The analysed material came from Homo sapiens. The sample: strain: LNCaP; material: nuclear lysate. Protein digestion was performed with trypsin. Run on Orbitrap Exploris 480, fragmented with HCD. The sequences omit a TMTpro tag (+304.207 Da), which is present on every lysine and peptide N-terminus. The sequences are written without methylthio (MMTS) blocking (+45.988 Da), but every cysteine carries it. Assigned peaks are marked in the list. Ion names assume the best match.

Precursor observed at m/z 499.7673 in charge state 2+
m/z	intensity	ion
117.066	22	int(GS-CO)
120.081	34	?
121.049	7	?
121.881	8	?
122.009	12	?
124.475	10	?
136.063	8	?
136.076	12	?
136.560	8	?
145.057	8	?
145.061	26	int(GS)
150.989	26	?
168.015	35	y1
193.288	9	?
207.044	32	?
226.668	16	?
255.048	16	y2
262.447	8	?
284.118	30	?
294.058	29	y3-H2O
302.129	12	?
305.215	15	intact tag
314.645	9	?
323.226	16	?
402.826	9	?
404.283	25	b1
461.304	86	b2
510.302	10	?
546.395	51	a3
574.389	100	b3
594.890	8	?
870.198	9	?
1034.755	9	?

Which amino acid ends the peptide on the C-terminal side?
C, that is, cysteine.

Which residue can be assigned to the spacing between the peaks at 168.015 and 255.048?
The distance between the peaks is 87.033, which fits the residue mass of serine (S), 87.032.

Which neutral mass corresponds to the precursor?
997.520 Da, the result of (m/z minus 1.00728) times 2.

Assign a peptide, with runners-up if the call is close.
VGLIGSC
Probability correct: 0.95

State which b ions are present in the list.
b1, b2 and b3.

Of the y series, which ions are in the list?
y1 and y2.

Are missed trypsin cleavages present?
No site was missed.